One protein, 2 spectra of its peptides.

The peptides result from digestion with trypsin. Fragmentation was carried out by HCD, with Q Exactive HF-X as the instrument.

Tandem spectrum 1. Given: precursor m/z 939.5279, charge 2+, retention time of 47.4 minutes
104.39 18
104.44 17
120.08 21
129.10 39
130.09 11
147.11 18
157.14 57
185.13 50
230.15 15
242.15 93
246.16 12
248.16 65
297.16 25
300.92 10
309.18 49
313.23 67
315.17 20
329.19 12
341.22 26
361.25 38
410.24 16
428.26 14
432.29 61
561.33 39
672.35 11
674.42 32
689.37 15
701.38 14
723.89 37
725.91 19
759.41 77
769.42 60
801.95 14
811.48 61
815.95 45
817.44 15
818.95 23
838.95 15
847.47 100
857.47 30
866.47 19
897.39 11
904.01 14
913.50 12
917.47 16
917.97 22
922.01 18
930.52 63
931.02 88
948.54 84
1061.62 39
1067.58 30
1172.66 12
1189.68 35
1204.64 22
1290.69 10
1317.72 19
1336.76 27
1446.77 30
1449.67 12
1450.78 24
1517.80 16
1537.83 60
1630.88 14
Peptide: AIGVSNFQIHHLEALTK
Reliability: 99%
Assigned peaks:
147.11,y1 +K
248.16,y2 +T
361.25,y3 +L
432.29,y4 +A
561.33,y5 +E
674.42,y6 +L
811.48,y7 +H
948.54,y8 +H
1061.62,y9 +I
1189.68,y10 +Q
1336.76,y11 +F
1537.83,y13 +SN
769.42,y13 2+
818.95,y14 2+ +V
847.47,y15 2+ +G
904.01,y16 2+ +I
185.13,b2 +AI
242.15,b3 +G
341.22,b4 +V
428.26,b5 +S
689.37,b7 +NF
817.44,b8 +Q
1067.58,b10 +IH
1204.64,b11 +H
1317.72,b12 +L
1446.77,b13 +E
723.89,b13 2+
1517.80,b14 +A
759.41,b14 2+
1630.88,b15 +L
815.95,b15 2+
866.47,b16 2+ +T
129.10,y1-H2O
130.09,y1-NH3
230.15,y2-H2O
1172.66,y10-NH3
838.95,y15-NH3 2+
410.24,b5-H2O
857.47,b16-H2O 2+
157.14,a2
313.23,a4
930.52,precursor-H2O 2+
931.02,precursor-NH3 2+
120.08,immonium F

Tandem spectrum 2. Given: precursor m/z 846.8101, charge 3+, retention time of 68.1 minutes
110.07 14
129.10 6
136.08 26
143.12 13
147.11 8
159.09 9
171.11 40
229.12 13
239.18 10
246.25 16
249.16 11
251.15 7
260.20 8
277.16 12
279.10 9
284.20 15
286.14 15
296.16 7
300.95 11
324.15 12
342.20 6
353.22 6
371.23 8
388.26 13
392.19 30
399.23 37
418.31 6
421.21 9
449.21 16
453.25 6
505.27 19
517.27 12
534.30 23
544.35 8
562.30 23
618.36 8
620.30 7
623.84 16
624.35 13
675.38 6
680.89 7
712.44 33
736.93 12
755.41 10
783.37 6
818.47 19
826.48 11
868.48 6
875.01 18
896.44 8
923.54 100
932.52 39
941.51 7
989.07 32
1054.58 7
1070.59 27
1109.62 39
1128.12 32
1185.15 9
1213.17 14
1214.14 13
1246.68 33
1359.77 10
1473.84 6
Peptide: LGLDYLDLYLIHWPNPAGVQIK
Reliability: 99%
Assigned peaks:
147.11,y1 +K
260.20,y2 +I
388.26,y3 +Q
544.35,y5 +GV
712.44,y7 +PA
826.48,y8 +N
923.54,y9 +P
1109.62,y10 +W
1246.68,y11 +H
623.84,y11 2+
1359.77,y12 +I
736.93,y13 2+ +L
818.47,y14 2+ +Y
875.01,y15 2+ +L
932.52,y16 2+ +D
989.07,y17 2+ +L
1070.59,y18 2+ +Y
1128.12,y19 2+ +D
1213.17,y21 2+ +GL
171.11,b2 +LG
284.20,b3 +L
399.23,b4 +D
562.30,b5 +Y
675.38,b6 +L
129.10,y1-H2O
371.23,y3-NH3
143.12,a2
534.30,a5
229.12,internal-LD
249.16,internal-YL-CO
251.15,internal-IH
277.16,internal-YL
279.10,internal-DY
286.14,internal-GLD
296.16,internal-HW-CO
324.15,internal-HW
342.20,internal-LDL
392.19,internal-LDY
449.21,internal-GLDY
453.25,internal-PAGVQ
505.27,internal-LDYL
110.07,immonium H
136.08,immonium Y
159.09,immonium W

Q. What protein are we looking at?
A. Aldo/keto reductase (C122C_1713, A0A9Q3SY42, Leuconostoc gasicomitatum).

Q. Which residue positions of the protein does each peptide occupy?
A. LGLDYLDLYLIHWPNPAGVQIK (99-120), AIGVSNFQIHHLEALTK (147-163).

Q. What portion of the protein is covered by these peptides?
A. They account for 39 of the protein's 286 residues (14%).